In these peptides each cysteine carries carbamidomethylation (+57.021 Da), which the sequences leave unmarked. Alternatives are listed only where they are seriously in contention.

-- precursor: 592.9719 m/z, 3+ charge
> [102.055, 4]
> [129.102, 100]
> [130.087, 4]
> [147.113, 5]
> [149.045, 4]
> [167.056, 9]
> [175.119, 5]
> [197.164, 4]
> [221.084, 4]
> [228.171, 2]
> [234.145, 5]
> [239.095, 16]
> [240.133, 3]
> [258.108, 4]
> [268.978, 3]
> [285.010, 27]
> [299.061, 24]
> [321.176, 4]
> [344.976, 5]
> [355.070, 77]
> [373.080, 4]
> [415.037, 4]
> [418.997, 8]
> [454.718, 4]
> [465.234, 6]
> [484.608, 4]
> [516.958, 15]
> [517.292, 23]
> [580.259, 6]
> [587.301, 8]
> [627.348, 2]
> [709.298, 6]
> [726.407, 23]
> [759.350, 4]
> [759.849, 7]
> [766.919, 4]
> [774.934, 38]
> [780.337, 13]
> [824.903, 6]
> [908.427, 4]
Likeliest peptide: KLQEQLEKAEDGSSSK
Confidence in the match: 99%
Modified residues: none; Chemical formula: C73H125N21O30; Precursor error: +2.1 ppm; Explained intensity: 38%; Bonds covered: 10 of 15; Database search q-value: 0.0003; Source protein: Ribosome-binding protein 1 (RRBP1, Q9P2E9)
Peak assignments: 102.055 imm(E) | 129.102 y1-H2O+ | 130.087 y1-NH3+ | 147.113 y1+ | 234.145 y2+ | 321.176 y3+ | 454.718 y9++ | 465.234 y5+ | 580.259 y6+ | 587.301 precursor-NH3+++ | 627.348 b5+ | 709.298 y7+ | 759.350 y14-H2O++ | 759.849 y14-NH3++ | 780.337 y8+ | 824.903 y15++ | 908.427 y9+

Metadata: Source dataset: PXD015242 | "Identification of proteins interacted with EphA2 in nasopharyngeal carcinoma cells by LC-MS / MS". Sample source (organism): Homo sapiens. Recorded for this sample: strain: 5-8F nasopharyngeal carcinoma cell line; material: cell lysate; health: nasopharyngeal carcinoma; extract: anti-EphA2 co-immunoprecipitate, SDS-PAGE in-gel tryptic digest. Enzymatic digestion was performed using trypsin. The fragmentation method was HCD, and the measurements were made on Q Exactive.